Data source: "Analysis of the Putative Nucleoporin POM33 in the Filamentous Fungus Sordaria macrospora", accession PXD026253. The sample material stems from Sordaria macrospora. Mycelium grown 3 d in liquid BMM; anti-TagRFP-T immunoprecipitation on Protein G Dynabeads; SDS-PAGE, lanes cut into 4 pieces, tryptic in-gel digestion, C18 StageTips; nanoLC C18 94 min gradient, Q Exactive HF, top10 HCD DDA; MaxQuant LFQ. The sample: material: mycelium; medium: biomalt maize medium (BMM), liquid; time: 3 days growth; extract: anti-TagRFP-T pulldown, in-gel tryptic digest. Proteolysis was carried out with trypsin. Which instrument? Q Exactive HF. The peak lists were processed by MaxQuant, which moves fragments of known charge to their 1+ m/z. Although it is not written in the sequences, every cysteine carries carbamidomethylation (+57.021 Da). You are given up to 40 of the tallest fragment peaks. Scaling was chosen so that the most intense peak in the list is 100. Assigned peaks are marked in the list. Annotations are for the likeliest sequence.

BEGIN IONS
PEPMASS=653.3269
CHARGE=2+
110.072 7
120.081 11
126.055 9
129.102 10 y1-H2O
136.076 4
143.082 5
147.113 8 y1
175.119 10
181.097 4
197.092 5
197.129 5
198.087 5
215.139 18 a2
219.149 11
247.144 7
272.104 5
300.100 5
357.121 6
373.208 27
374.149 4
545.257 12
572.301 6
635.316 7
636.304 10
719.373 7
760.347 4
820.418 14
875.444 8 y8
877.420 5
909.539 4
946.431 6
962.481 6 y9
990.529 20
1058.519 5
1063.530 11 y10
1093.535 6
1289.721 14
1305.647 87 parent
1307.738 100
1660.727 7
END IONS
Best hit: EITSTDDNIGIK [fairly confident]
PTMs: none
Elemental formula: C54H92N14O23
Theoretical neutral mass: 1304.6460 Da
Intensity explained: 29%
Bonds covered: 4 of 11
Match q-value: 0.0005
Protein match: RING-type E3 ubiquitin transferase (SMACR_03645, A0A8S8ZZW9)
Protein positions: 159-170
Protein's organism: Sordaria macrospora